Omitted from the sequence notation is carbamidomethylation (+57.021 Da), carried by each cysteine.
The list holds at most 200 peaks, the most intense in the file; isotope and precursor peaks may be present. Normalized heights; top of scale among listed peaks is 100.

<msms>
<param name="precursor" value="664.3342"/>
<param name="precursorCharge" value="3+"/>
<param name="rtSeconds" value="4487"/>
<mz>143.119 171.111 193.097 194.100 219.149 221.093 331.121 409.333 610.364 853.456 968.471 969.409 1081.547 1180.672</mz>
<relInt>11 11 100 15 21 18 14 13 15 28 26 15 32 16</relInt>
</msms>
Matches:
1) GYDSAGIFVLDGADNHLVK - 0.90
Mods: none | Calculated monoisotopic mass: 1989.9796 Da | Matched intensity: 81% | Cleavages seen: 5 of 18 | Taxon: Streptococcus pneumoniae | Residues the ladder does not order: G1-Y2, D3-V9, G12-D14, N15-K19
Assignments: 610.364 = y5 | 853.456 = y8 | 968.471 = y9 | 1081.547 = y10 | 221.093 = b2 | 193.097 = a2 | 143.119 = internal GI-28 | 171.111 = internal GI | 331.121 = internal DSAG | 194.100 = a2 isotope

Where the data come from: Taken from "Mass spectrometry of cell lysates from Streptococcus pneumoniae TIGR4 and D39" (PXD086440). The study covers Streptococcus pneumoniae TIGR4 and Streptococcus pneumoniae D39. The proteins had been digested by trypsin. Mass spectrometer: Q Exactive HF.